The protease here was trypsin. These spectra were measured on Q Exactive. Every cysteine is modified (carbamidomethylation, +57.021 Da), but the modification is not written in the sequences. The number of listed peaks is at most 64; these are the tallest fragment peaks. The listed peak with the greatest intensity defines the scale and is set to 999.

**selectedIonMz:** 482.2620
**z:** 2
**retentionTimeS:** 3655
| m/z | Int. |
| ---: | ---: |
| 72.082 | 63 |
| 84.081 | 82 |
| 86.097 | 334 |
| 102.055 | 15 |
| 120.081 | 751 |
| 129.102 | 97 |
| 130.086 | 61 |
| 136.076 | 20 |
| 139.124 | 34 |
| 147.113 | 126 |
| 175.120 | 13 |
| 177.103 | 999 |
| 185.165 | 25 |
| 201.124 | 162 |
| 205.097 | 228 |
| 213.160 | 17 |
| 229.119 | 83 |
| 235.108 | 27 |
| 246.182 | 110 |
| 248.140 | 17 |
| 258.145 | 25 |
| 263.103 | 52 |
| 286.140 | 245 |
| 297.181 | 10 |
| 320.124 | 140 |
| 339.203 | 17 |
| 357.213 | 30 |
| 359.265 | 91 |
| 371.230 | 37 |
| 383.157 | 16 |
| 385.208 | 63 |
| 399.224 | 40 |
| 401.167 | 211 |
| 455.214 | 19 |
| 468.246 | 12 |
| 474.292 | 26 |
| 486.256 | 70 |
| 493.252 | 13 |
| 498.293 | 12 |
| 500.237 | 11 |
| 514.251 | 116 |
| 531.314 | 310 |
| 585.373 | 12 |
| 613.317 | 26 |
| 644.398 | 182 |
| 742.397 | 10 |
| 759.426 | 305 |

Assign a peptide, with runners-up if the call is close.
1. GFDIGDLVK | 99%

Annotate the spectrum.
{"imm(V)": 72.082, "imm(K-17)": 84.081, "imm(L/I)": 86.097, "imm(F)": 120.081, "y1-18": 129.102, "y1-17": 130.086, "y1": 147.113, "a2": 177.103, "int(LV-28)": 185.165, "int(DI-28)": 201.124, "b2": 205.097, "int(LV)": 213.160, "int(DI)": 229.119, "int(FD-28)": 235.108, "y2": 246.182, "int(FD)": 263.103, "int(DIG)": 286.140, "b3": 320.124, "y3": 359.265, "int(GDLV)": 385.208, "int(IGDL)": 399.224, "int(DIGD)": 401.167, "y4": 474.292, "y5": 531.314, "y6": 644.398, "y7-17": 742.397, "y7": 759.426}

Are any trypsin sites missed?
None present.

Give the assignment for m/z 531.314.
You are looking at y5 at m/z 531.314, which corresponds to the last 5 residues (GDLVK), charge 1+.

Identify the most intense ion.
The m/z 177.103 peak is a2, meaning the first 2 residues (GF), charge 1+, minus CO.

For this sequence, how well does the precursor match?
The calculated m/z is 482.2609, so the error is +2.2 ppm.